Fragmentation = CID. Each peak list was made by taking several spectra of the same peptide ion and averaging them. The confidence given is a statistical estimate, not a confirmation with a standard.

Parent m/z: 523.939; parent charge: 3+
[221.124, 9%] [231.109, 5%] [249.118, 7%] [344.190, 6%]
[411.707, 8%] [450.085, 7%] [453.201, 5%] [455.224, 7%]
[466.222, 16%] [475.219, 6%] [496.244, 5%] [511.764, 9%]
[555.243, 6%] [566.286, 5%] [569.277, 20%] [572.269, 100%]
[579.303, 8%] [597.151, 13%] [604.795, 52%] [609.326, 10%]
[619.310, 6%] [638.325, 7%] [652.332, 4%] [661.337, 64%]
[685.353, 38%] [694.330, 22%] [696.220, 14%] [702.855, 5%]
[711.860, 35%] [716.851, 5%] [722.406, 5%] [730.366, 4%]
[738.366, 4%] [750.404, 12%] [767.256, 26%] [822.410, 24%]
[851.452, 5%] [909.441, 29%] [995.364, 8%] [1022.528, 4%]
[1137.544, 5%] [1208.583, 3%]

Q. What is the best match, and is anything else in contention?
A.
  FTLADLSHLPNADR (near certain)

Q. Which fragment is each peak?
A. a2 = 221.124, b2-18 = 231.109, b2 = 249.118, b3-18 = 344.190, y7^2+ = 411.707, DLSH internal = 453.201, y8^2+ = 455.224, y4 = 475.219, y9^2+ = 511.764, y5-17 = 555.243, y10^2+ = 569.277, y5 = 572.269, y11^2+ = 604.795, y12-18^2+ = 652.332, y6 = 685.353, y13-18^2+ = 702.855, y13^2+ = 711.860, b7-18 = 730.366, y7 = 822.410, y8 = 909.441, y9 = 1022.528, y10 = 1137.544, y11 = 1208.583

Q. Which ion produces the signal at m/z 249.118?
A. The ion b2 accounts for m/z 249.118: the first 2 residues (FT), charge 1+.

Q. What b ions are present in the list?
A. b2.

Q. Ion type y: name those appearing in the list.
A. y4, y5, y6, y7, y8, y9, y10, y11 and y13.

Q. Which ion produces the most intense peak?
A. Peak m/z 572.269 -> y5: the last 5 residues (PNADR), charge 1+.